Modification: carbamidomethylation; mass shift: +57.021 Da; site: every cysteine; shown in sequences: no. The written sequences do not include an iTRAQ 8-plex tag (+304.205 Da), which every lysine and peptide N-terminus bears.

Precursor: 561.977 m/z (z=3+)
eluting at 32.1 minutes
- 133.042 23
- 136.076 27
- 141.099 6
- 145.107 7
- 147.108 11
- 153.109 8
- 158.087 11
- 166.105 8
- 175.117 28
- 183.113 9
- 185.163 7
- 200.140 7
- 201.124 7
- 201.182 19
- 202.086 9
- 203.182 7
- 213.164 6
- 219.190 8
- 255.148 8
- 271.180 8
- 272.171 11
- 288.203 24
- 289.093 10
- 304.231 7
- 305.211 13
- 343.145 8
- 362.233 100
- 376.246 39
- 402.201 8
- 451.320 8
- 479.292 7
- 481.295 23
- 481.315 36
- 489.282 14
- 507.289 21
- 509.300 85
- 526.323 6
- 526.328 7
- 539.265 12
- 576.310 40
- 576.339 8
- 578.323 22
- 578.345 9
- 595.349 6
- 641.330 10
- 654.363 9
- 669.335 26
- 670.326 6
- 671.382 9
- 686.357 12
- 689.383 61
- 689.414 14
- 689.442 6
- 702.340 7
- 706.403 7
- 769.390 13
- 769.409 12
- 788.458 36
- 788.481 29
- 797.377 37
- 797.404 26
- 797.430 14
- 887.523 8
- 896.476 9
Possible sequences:
* GFCQLVVSSNLR (prob. 95%)
Calculated mass: 1682.9081 Da; Matched intensity: 41%; Cleavages seen: 8 of 11; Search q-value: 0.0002; Organism: Felis catus; Neutral mass: 1682.909 Da
Peaks accounted for:
imm(C(cam)): 133.042
y1: 175.117
y2-NH3: 271.180
y2: 288.203
intact tag: 305.211
b1: 362.233
int. SSNL: 402.201
a2: 481.315
y4: 489.282
b2: 509.300
y5: 576.310
a3: 641.330
b3: 669.335
b4: 797.404
y8: 887.523

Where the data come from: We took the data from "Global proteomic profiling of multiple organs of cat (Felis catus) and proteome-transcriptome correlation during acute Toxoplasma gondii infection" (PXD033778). This one is from Felis catus. Experimental condition: time: 7 days post-infection. enzyme=trypsin. MS used: TripleTOF 5600.